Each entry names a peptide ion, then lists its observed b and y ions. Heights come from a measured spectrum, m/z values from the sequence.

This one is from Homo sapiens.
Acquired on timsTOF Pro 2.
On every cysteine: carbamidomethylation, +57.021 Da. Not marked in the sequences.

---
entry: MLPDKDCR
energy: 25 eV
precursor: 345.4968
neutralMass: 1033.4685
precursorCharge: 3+
mzs: [335.150, 342.185, 347.153, 395.679, 450.177, 457.212, 578.271, 693.298, 790.351]
intensities: [21, 18, 27, 25, 46, 22, 33, 100, 15]
assignment: ["y(2)", "b(3)", "y(5)++", "y(6)++", "y(3)", "b(4)", "y(4)", "y(5)", "y(6)"]

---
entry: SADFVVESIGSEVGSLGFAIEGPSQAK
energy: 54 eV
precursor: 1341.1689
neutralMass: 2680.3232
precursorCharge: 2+
mzs: [346.208, 520.240, 530.293, 587.315, 619.309, 716.357, 748.351, 829.441, 835.383, 900.479, 948.467, 1005.489, 1047.547, 1092.521, 1104.568, 1221.563, 1304.684, 1320.632, 1361.706, 1460.774, 1577.769, 1676.849]
intensities: [48, 100, 29, 46, 57, 41, 54, 30, 36, 72, 13, 23, 30, 28, 36, 48, 40, 46, 8, 36, 14, 28]
assignment: ["y(3)", "b(5)", "y(5)", "y(6)", "b(6)", "y(7)", "b(7)", "y(8)", "b(8)", "y(9)", "b(9)", "b(10)", "y(10)", "b(11)", "y(11)", "b(12)", "y(13)", "b(13)", "y(14)", "y(15)", "b(16)", "y(17)"]

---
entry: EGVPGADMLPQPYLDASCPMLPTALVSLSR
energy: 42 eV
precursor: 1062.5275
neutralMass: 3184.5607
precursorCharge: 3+
mzs: [462.267, 511.251, 528.824, 561.336, 642.871, 674.420, 722.886, 745.457, 757.319, 766.402, 870.403, 943.557, 967.455, 1046.034, 1056.641, 1095.514, 1110.064, 1158.590, 1187.682, 1192.567, 1284.734, 1355.630, 1444.765]
intensities: [100, 38, 68, 45, 69, 48, 85, 67, 61, 65, 31, 78, 52, 62, 44, 39, 65, 59, 28, 17, 49, 6, 25]
assignment: ["y(4)", "b(6)", "y(10)++", "y(5)", "y(12)++", "y(6)", "y(13)++", "y(7)", "b(8)", "y(14)++", "b(9)", "y(9)", "b(10)", "y(19)++", "y(10)", "b(11)", "y(20)++", "y(21)++", "y(11)", "b(12)", "y(12)", "b(13)", "y(13)"]

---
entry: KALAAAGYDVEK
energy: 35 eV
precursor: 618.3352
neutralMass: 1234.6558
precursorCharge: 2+
mzs: [276.155, 313.223, 375.224, 384.261, 455.298, 490.251, 526.335, 583.356, 653.314, 710.336, 746.420, 781.373, 852.410, 861.446, 923.447, 960.515, 1036.531, 1089.557, 1107.568]
intensities: [62, 100, 59, 55, 39, 58, 38, 47, 62, 52, 32, 63, 77, 23, 30, 69, 58, 44, 30]
assignment: ["y(2)", "b(3)", "y(3)", "b(4)", "b(5)", "y(4)", "b(6)", "b(7)", "y(5)", "y(6)", "b(8)", "y(7)", "y(8)", "b(9)", "y(9)", "b(10)", "y(10)", "b(11)", "y(11)"]

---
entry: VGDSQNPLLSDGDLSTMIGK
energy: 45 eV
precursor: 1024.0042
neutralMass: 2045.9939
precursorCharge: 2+
mzs: [204.134, 601.258, 636.339, 811.394, 924.479, 1123.530, 1236.614, 1349.698]
intensities: [99, 100, 7, 30, 18, 40, 27, 21]
assignment: ["y(2)", "b(6)", "y(6)", "b(8)", "b(9)", "y(11)", "y(12)", "y(13)"]

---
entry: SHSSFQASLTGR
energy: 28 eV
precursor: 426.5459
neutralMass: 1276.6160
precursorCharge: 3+
mzs: [232.140, 312.130, 333.188, 373.167, 399.162, 446.272, 533.304, 546.231, 604.341, 674.289, 732.400, 745.326, 832.358, 879.468]
intensities: [38, 16, 66, 40, 28, 29, 86, 33, 100, 46, 26, 71, 35, 17]
assignment: ["y(2)", "b(3)", "y(3)", "b(7)++", "b(4)", "y(4)", "y(5)", "b(5)", "y(6)", "b(6)", "y(7)", "b(7)", "b(8)", "y(8)"]